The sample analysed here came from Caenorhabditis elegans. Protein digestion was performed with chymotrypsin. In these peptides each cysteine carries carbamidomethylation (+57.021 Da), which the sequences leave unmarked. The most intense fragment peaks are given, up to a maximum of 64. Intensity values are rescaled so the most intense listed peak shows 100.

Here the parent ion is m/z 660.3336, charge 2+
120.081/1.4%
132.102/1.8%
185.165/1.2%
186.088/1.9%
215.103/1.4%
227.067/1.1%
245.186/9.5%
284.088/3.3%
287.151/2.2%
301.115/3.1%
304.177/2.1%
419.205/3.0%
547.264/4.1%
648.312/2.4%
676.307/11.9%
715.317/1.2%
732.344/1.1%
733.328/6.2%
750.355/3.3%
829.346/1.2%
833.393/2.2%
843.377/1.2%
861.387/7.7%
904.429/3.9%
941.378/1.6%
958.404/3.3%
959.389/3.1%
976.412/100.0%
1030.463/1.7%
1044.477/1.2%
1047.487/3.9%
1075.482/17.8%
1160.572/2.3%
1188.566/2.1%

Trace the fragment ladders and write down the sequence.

Precursor neutral mass is 1318.653 Da (m/z 660.3336, charge state 2+).

From a start of one proton (1.007), the b ions read from the N-terminal end:
b2 304.177: +303.170 = a gap (could be F + R, in either order)
b3 419.205: +115.028 = D
b4 547.264: +128.059 = Q
b5 676.307: +129.043 = E
b6 733.328: +57.021 = G
b7 861.387: +128.059 = Q
b8 976.412: +115.025 = D
b9 1075.482: +99.070 = V
b10 1188.566: +113.084 = L/I
Last b ion to MH+ minus water: 113.08 = L/I

What the steps support is {303.170}DQEGQDVLL; they leave the rest open. Mass does not tell L from I, so L stands for either.

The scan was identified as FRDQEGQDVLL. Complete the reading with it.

Gap 303.170 -> FR (303.170)
The peptide's calculated mass is 1318.652 Da.

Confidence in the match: almost certain, 99%
Assigned peaks: 132.102 (y1); 245.186 (y2); 304.177 (b2); 419.205 (b3); 547.264 (b4); 676.307 (b5); 733.328 (b6); 861.387 (b7); 976.412 (b8); 1075.482 (b9); 1188.566 (b10); 287.151 (b2-NH3); 715.317 (b6-H2O); 843.377 (b7-H2O); 958.404 (b8-H2O); 959.389 (b8-NH3); 648.312 (a5); 833.393 (a7); 1047.487 (a9); 1160.572 (a10); 186.088 (int GQ); 215.103 (int DV); 301.115 (int GQD); 120.081 (immonium F)